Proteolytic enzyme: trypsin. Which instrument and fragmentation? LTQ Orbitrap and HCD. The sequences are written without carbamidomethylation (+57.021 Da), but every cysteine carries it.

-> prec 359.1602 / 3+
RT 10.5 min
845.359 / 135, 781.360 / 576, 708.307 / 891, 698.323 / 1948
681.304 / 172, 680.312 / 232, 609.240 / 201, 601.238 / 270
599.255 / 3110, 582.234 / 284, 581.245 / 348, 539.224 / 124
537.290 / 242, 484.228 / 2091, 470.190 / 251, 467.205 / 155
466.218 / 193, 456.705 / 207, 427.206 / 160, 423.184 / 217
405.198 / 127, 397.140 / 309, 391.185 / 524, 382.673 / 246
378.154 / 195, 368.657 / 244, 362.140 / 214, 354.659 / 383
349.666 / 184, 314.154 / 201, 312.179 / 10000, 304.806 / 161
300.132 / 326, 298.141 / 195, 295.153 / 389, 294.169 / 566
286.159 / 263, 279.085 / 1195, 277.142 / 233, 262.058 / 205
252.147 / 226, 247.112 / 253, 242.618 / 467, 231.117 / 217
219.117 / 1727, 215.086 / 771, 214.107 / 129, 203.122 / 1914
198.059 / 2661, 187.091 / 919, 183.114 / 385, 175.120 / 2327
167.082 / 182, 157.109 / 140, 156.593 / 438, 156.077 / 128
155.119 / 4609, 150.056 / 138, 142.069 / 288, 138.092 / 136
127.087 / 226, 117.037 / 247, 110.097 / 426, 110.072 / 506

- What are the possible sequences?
  VMM(+15.99)VN(+0.98)GDHR
Certainty: 99%

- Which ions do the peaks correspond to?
  110.072 imm H, 156.593 y2^2, 157.109 y1-H2O, 175.120 y1, 203.122 a2, 214.107 y3^2, 219.117 M(+15.99)V-CO internal, 231.117 b2, 242.618 y4^2, 247.112 M(+15.99)V internal, 279.085 MM(+15.99) internal, 294.169 y2-H2O, 295.153 y2-NH3, 300.132 y5^2, 312.179 y2, 314.154 b3-CH4SO, 349.666 y6^2, 362.140 M(+15.99)VN(+0.98) internal, 378.154 b3, 391.185 y7-CH4SO^2, 423.184 y7^2, 427.206 y3, 466.218 y4-H2O, 467.205 y4-NH3, 484.228 y4, 581.245 y5-H2O, 582.234 y5-NH3, 599.255 y5, 680.312 y6-H2O, 681.304 y6-NH3, 698.323 y6, 781.360 y7-CH4SO, 845.359 y7